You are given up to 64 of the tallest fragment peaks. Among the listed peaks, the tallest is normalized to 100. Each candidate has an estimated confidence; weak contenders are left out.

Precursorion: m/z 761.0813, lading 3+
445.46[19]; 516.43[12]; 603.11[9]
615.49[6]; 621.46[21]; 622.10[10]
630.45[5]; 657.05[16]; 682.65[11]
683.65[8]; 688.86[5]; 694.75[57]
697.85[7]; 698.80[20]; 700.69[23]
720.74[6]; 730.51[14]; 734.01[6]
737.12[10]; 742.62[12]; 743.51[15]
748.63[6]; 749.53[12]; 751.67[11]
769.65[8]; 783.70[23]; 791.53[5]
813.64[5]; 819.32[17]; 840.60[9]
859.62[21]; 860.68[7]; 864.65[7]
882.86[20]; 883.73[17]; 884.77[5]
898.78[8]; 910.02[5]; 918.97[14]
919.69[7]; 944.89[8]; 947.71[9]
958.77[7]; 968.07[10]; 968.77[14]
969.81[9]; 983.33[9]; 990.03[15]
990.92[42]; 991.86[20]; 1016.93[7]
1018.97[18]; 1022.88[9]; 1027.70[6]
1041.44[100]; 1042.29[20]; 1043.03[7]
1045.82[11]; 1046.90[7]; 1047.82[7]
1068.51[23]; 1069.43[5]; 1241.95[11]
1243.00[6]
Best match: SIPGSDVLLSAPVSVEDVAGAAVK, probability 99%
Elemental formula: C100H169N25O35
Monoisotopic mass: 2280.2213 Da
Error: +0.3 ppm
Backbone bonds with an ion: 17 of 23
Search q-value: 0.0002
Matched peaks: 445.46 = y5; 516.43 = y6; 615.49 = y7; 730.51 = y8; 859.62 = y9; 958.77 = y10; 1045.82 = y11; 1241.95 = y13; 621.46 = y13^2; 657.05 = y14^2; 700.69 = y15^2; 813.64 = y17^2; 1041.44 = y22^2; 769.65 = b8; 947.71 = b20^2; 983.33 = b21^2; 1018.97 = b22^2; 1068.51 = b23^2; 1027.70 = y11-H2O; 864.65 = b9-H2O; 860.68 = y9 M+1; 1046.90 = y11 M+1; 1243.00 = y13 M+1

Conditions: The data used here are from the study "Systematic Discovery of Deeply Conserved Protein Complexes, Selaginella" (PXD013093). Species sampled: Selaginella moellendorffii. Sample details: run type: fraction series; material: green tissue; extract: native protein extract, size exclusion chromatography; fraction: SEC fraction 06. The peptides result from digestion with trypsin. Instrument of acquisition: Orbitrap Fusion Lumos. Fragment tolerance: 0.5 m/z.